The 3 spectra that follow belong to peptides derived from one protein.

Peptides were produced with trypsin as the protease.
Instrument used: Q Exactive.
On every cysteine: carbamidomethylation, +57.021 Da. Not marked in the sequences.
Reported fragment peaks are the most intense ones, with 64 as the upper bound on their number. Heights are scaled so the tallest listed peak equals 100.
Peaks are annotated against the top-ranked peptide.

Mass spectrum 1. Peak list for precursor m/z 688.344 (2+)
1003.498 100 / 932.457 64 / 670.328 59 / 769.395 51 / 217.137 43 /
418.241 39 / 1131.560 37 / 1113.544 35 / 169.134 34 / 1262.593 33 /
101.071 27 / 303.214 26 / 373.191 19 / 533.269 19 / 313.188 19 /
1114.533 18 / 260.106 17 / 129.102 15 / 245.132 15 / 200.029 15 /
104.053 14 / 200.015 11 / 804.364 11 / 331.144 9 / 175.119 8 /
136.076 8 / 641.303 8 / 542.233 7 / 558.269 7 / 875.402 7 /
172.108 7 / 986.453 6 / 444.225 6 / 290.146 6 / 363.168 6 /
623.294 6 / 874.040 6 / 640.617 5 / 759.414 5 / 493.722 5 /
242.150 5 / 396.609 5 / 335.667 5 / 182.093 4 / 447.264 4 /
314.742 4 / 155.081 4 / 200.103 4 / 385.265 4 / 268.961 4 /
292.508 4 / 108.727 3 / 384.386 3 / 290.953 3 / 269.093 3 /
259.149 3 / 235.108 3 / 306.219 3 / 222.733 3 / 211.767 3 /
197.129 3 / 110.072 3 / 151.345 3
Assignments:
  1003.50 y8
  932.46 y7
  670.33 y5
  769.40 y6
  217.14 a2
  418.24 y3
  1131.56 y9
  1113.54 y9-H2O
  1262.59 y10
  101.07 immonium Q
  303.21 y2
  373.19 b3
  533.27 y4
  1114.53 y9-NH3
  260.11 internal MQ
  129.10 y1-H2O
  245.13 b2
  104.05 immonium M
  331.14 internal MQA
  136.08 immonium Y
  172.11 internal QA-CO
  444.23 b4
  363.17 internal QAY
  623.29 y10-NH3^2+
  335.67 y5^2+
  200.10 internal QA
  235.11 internal AY
  110.07 immonium H
Plausible peptides:
#1 IMQAYVHDDRK (confident)

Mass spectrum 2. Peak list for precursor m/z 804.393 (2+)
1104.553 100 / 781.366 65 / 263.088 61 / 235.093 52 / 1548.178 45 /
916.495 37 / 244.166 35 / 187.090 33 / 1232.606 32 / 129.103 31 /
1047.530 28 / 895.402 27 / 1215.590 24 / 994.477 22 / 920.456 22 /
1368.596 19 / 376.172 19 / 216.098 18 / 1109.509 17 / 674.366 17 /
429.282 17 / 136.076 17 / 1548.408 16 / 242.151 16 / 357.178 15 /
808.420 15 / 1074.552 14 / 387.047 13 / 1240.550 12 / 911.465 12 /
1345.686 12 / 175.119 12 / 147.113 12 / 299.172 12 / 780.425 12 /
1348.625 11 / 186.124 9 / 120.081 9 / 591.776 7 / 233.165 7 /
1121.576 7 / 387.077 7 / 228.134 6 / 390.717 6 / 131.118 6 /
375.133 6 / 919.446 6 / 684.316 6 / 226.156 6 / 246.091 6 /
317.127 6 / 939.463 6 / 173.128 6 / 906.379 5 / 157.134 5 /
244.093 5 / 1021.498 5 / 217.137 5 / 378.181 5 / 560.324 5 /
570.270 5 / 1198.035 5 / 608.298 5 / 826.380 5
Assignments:
  1104.55 y10
  263.09 b2
  235.09 a2
  916.50 y8
  244.17 y2
  1232.61 y11
  129.10 y1-H2O
  1047.53 y9
  1215.59 y11-NH3
  376.17 b3
  216.10 internal EN-CO
  674.37 y6
  429.28 y4
  242.15 internal LQ
  357.18 internal LEN
  1345.69 y12
  147.11 y1
  299.17 internal LQG
  186.12 internal GK
  375.13 internal ENM
  226.16 y2-H2O
  246.09 internal NM
  317.13 internal QGM
  244.09 internal EN
  560.32 y5
  608.30 y11-NH3^2+
Plausible peptides:
#1 MMLQGMLENMGKPK (confident)

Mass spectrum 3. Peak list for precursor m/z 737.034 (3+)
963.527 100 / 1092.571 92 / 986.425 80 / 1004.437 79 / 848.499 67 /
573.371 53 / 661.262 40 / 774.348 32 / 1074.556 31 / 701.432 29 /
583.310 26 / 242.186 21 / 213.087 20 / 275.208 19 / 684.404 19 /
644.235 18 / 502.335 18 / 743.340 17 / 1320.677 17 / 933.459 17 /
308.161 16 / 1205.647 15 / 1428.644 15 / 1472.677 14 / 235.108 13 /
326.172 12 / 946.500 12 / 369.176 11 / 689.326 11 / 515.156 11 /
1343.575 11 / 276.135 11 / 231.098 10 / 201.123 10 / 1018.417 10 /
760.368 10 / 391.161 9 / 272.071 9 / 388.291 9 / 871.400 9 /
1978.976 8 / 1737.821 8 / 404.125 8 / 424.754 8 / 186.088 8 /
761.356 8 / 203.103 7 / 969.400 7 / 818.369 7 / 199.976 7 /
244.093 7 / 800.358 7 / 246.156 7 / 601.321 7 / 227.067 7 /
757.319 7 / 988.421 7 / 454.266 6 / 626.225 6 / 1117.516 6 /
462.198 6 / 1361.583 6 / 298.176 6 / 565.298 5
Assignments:
  963.53 y8
  1092.57 y9
  986.43 b8-H2O
  1004.44 b8
  848.50 y7
  573.37 y5
  1074.56 y9-H2O
  701.43 y6
  583.31 b5-H2O
  242.19 internal IK
  213.09 b2-H2O
  275.21 y2
  684.40 y6-NH3
  502.34 y4
  743.34 b6-H2O
  1320.68 y11
  933.46 y15^2+
  1205.65 y10
  326.17 b3-H2O
  946.50 y8-NH3
  1343.58 b11-H2O
  276.14 internal FQ
  231.10 b2
  391.16 internal DFQ
  388.29 y3
  871.40 b7-H2O
  1978.98 y16
  1737.82 y14
  404.13 internal CQD
  424.75 y7^2+
  186.09 internal AN
  761.36 b6
  203.10 a2
  244.09 internal QD
  601.32 b5
  454.27 b4-H2O
  1117.52 b9
  462.20 internal DFQA
  1361.58 b11
Plausible peptides:
#1 ETIKECQDLEDFQANLKK (confident)

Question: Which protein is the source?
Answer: TraB/GumN family protein (FUT82_10510, A0A0B7GUG8, Treponema phagedenis).

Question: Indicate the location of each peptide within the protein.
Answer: MMLQGMLENMGKPK (97-110), ETIKECQDLEDFQANLKK (203-220), IMQAYVHDDRK (221-231).

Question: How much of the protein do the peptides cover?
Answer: 43/311 residues (14%).